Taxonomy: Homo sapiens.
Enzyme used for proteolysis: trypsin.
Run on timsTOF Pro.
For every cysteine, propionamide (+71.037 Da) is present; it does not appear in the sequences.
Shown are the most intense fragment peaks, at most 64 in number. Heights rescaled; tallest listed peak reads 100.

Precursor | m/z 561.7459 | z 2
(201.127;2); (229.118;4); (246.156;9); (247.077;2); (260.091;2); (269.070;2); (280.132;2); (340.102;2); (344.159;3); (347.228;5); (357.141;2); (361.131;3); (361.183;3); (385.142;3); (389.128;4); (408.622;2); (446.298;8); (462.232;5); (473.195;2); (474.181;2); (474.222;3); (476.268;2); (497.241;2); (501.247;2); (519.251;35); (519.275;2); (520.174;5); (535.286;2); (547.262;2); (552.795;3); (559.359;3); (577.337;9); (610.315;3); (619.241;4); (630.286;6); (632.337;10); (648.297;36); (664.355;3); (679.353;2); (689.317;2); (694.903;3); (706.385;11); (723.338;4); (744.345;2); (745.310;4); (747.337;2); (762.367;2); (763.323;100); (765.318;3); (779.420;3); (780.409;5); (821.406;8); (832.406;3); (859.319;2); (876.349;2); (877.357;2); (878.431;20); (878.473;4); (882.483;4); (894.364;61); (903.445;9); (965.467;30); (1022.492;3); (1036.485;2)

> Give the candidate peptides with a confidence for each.
#1 DLMDEGTDAR	0.99

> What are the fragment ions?
246.156 = y2, 361.183 = y3, 462.232 = y4, 519.251 = y5, 648.297 = y6, 763.323 = y7, 894.364 = y8, 229.118 = b2, 344.159 = y3-NH3, 501.247 = y5-H2O, 630.286 = y6-H2O, 745.310 = y7-H2O, 876.349 = y8-H2O, 859.319 = b8-H2O, 201.127 = a2, 247.077 = int MD

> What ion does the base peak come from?
The ion y7 accounts for m/z 763.323: the last 7 residues (DEGTDAR), charge 1+.

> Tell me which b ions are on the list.
b2.